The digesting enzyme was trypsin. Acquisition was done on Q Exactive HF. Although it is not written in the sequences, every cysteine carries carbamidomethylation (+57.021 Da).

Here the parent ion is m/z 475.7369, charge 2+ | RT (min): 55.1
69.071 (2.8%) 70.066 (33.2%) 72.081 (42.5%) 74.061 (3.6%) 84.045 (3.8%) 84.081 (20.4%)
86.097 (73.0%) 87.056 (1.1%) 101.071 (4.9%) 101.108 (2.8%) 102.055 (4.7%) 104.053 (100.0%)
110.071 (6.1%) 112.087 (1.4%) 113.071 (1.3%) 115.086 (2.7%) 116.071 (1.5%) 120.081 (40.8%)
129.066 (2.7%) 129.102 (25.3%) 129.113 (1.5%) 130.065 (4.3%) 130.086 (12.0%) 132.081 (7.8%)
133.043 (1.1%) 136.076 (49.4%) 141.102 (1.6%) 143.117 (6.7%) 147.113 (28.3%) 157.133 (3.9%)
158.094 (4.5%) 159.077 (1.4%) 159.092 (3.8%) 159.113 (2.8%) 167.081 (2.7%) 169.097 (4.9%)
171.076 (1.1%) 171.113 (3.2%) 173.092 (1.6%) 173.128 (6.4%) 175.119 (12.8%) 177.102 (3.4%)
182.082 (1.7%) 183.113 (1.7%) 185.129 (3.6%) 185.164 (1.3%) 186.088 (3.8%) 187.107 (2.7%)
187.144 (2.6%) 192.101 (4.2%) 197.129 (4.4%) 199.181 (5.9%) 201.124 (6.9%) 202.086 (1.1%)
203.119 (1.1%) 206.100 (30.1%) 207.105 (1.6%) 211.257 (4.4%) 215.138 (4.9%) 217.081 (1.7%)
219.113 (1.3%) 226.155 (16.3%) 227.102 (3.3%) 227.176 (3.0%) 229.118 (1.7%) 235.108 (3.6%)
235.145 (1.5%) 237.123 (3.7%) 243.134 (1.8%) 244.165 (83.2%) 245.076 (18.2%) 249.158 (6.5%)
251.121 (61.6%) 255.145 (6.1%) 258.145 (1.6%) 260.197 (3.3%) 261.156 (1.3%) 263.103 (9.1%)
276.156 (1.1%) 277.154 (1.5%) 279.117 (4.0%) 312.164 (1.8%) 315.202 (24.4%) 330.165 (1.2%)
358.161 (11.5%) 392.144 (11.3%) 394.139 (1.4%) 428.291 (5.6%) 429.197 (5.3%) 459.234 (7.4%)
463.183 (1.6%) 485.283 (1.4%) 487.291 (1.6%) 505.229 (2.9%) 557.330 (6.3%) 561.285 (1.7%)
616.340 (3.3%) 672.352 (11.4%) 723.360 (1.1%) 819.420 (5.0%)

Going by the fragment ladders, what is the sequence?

Precursor at m/z 475.7369 and 2+, hence neutral mass 949.459 Da.

y ladder (C-terminus first), start = water + proton (19.018):
y1 147.113: +128.095 = K
y2 244.165: +97.052 = P
y3 315.202: +71.037 = A
y4 428.291: +113.089 = L/I
y5 557.330: +129.039 = E
y6 672.352: +115.022 = D
y7 819.420: +147.068 = F
Mass difference, last y ion to MH+: 131.05 = M

b series, read from the N-terminus, beginning at a proton (1.007):
b2 279.117: +278.110 = a gap consistent with D + Y, or F + M
b3 394.139: +115.022 = D

The matching sequence is MFDEIAPK, which has a calculated mass of 949.458 Da. Telling L from I takes more than these masses.

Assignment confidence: 99%
Ions assigned:
- imm. M, 104.053
- y(2)+, 244.165
- imm. L/I, 86.097
- a(2)+, 251.121
- imm. F, 120.081
- imm. P, 70.066
- y(1)+, 147.113
- y(1)-H2O+, 129.102
- y(3)+, 315.202
- imm. K-NH3, 84.081
- internal DE, 245.076
- y(2)-H2O+, 226.155
- y(1)-NH3+, 130.086
- internal DEI, 358.161
- y(6)+, 672.352
- internal FDE, 392.144
- internal FD, 263.103
- y(5)+, 557.330
- y(4)+, 428.291
- internal DEIA, 429.197
- y(7)+, 819.420
- internal EI-CO, 215.138
- internal AP, 169.097
- imm. E, 102.055
- b(2)+, 279.117
- internal IA-CO, 157.133
- imm. E-H2O, 84.045
- internal IA, 185.129
- internal FD-CO, 235.108
- internal FDEI, 505.229
- imm. K, 101.108
- internal EI, 243.134
- internal DE-CO, 217.081
- internal AP-CO, 141.102
- b(3)+, 394.139